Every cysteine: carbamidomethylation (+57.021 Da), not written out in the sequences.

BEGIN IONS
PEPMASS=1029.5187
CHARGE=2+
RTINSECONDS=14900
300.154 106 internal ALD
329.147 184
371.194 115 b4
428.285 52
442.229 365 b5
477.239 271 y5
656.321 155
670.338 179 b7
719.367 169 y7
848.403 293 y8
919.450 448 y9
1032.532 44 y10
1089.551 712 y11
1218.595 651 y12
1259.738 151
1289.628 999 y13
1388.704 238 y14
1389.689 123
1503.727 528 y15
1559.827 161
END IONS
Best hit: AALDALDVAEGLAELEGSSAR
Match confidence: 0.99
Modifications: none; Elemental formula: C86H144N24O34; Error: -2.3 ppm; Matched intensity: 86%; Backbone bonds with an ion: 12 of 20; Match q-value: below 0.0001; Organism: Pseudomonas putida

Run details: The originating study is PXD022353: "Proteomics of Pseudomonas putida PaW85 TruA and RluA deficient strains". Organism of origin: Pseudomonas putida KT2440. Experimental condition: strain: PaW85 (KT2440 isogenic); material: whole cells; genotype: rluA deletion; medium: M9 glucose + casamino acids; time: mid-log phase. Protease for the digest: trypsin. The spectra were recorded on LTQ Orbitrap XL.